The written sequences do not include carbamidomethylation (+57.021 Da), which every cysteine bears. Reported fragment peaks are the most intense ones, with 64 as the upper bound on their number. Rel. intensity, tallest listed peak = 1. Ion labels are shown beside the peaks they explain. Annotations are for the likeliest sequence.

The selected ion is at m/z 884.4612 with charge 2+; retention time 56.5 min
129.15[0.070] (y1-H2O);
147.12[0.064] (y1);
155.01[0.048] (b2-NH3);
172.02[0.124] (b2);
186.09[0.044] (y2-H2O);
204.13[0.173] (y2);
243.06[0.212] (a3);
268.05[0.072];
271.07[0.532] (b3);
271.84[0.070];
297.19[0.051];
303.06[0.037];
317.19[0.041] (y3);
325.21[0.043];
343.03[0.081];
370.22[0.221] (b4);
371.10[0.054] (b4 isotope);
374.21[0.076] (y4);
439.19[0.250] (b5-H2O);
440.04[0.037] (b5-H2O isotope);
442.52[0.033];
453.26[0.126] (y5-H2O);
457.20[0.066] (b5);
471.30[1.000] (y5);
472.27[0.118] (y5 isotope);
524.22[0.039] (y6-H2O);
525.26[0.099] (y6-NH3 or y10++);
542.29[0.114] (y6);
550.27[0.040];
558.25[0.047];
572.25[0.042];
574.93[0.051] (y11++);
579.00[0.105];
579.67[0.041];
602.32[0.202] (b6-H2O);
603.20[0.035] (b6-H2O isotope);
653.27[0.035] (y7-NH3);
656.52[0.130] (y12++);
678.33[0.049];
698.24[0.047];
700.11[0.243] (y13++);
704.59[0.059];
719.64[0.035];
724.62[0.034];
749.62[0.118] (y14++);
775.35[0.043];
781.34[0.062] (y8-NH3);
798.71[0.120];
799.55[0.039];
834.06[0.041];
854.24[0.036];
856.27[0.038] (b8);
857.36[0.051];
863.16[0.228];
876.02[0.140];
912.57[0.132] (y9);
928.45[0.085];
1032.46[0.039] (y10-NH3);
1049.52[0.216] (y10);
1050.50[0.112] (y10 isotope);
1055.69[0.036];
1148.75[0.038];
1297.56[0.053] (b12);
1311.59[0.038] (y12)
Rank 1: [+43.0058]-GAVVSYVHNQQAPGLGK [strong, 90%]
Modifications: carbamylation on the N-terminus | Calculated mass: 1766.9064 Da | Intensity explained: 74% | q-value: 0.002 | Source protein: Elongation factor Ts (tsf, A0A7Y7QWZ3) | Neutral mass: 1766.908 Da

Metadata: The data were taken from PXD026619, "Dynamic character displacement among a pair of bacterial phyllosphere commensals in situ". Species listed for the study: Rhizobium sp. Leaf68 and Sphingomonas sp. Leaf257. Digest: trypsin. Measured on Orbitrap Fusion (HCD). The fragment scans are low resolution (about ±0.5 m/z).